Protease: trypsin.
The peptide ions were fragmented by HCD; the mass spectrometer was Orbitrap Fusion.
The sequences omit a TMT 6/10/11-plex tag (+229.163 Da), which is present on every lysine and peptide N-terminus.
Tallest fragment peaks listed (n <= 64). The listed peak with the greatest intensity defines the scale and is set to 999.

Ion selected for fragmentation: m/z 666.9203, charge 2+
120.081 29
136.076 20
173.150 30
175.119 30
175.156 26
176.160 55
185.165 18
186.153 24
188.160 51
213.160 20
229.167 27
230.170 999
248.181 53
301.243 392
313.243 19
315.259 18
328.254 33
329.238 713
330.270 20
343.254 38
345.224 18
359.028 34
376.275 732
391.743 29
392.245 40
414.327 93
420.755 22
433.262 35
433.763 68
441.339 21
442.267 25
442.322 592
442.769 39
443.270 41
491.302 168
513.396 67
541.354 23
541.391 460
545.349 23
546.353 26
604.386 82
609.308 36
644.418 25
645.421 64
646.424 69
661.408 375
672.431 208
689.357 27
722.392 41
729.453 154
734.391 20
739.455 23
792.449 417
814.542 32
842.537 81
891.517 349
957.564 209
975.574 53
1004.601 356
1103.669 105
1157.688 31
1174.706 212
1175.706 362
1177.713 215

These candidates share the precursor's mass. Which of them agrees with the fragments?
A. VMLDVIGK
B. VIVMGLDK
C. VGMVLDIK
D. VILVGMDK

Pick B, VIVMGLDK.

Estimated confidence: secure
Annotated peaks: y1 (376.275) | y2 (491.302) | y3 (604.386) | y4 (661.408) | y5 (792.449) | y6 (891.517) | y7 (1004.601) | b1 (329.238) | b2 (442.322) | b3 (541.391) | b4 (672.431) | b5 (729.453) | b6 (842.537) | b7 (957.564) | a1 (301.243) | a2 (414.327) | a3 (513.396) | a6 (814.542) | IV-CO internal (185.165) | IV internal (213.160) | tag ion (230.170)